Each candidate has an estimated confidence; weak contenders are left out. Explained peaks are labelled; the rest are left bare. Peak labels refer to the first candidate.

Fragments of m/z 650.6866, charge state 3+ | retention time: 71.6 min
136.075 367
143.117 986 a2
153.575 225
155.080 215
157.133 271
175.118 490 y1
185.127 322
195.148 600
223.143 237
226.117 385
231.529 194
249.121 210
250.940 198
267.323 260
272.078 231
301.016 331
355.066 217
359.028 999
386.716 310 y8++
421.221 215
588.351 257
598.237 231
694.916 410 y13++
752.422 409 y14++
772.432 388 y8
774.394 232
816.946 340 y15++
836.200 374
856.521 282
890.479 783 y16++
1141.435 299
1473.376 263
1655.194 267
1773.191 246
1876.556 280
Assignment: GIFEDLLRPHPGVVSSAR (confidence 90%)
Modifications: none; Error: -5.3 ppm; Intensity explained: 33%; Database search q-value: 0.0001; Protein: Mercuric transport protein MerT (NITMOv2_4203, A0A0K2GHY6); Position in protein: 233-250; Precursor neutral mass: 1949.038 Da

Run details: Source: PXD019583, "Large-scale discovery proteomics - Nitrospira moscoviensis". Species sampled: Nitrospira moscoviensis. The sample: run type: fraction series; strain: M-1; genome: NZ_CP011801.1; material: cells; medium: NOB mineral salts medium with nitrite; setting: membrane bioreactor, steady state; extract: soluble protein fraction, high pH reversed-phase fractionated; fraction: high pH fraction 7. The sample was digested using trypsin. Tandem mass spectra were obtained on Q Exactive.